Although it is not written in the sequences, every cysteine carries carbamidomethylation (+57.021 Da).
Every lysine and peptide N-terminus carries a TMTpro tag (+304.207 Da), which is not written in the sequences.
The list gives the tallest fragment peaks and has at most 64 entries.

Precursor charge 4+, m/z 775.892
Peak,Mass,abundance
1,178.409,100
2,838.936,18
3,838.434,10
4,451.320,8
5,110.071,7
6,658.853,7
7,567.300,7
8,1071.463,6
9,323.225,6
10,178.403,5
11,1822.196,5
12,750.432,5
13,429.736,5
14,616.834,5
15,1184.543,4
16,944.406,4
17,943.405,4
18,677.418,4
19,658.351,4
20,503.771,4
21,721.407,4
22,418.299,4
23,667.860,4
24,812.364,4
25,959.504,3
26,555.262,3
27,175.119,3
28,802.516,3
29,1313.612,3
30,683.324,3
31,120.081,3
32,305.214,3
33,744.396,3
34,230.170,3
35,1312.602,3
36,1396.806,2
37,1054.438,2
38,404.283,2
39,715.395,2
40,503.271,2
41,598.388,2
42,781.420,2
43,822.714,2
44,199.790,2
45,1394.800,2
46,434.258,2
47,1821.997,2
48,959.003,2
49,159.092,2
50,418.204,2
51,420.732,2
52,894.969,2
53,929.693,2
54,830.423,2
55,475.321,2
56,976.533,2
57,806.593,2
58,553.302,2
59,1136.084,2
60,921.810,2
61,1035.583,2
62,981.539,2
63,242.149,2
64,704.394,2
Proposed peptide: EVTSHFQVTLNDIQLQMEQHNER (99%)
PTMs: only the fixed ones; Elemental formula: C126[13C]7H211N37[15N]2O44S; Explained intensity: 38%; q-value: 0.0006; Species: Homo sapiens; Neutral mass: 3099.539 Da; Residues whose order the peaks leave open: V2-S4, T9-D12, N21-E22
Assigned peaks:
| m/z | ion |
|---|---|
| 838.936 | b12++ isotope |
| 838.434 | b12++ |
| 110.071 | Imm-H |
| 567.300 | b7++ |
| 1071.463 | y8 |
| 429.736 | b5++ |
| 616.834 | b8++ |
| 1184.543 | y9 |
| 944.406 | y7 isotope |
| 943.405 | y7 |
| 658.351 | b9-H2O++ |
| 721.407 | b4 |
| 812.364 | y6 |
| 959.504 | b14++ isotope |
| 555.262 | y4 |
| 175.119 | y1 |
| 1313.612 | y10 isotope |
| 683.324 | y5 |
| 120.081 | Imm-F |
| 305.214 | tag ion |
| 1312.602 | y10 |
| 1054.438 | y8-NH3 |
| 715.395 | b10-NH3++ |
| 503.271 | b6++ |
| 434.258 | b1 |
| 959.003 | b14++ |
| 418.204 | y3 |
| 420.732 | b5-H2O++ |
| 894.969 | b13++ |
| 1136.084 | b17-H2O++ |

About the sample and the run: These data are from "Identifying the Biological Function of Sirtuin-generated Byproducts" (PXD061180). Sample source (organism): Homo sapiens. Sample conditions: strain: HCT116; material: cell lysate; extract: soluble fraction after 48-58 °C heat gradient; multiplexed treatments: water control, O-acetyl-ADP-ribose, ADP-ribose, nicotinamide, NAD, AMP (1 mM each). Digestion enzyme: trypsin. Measured on Orbitrap Fusion Lumos (HCD).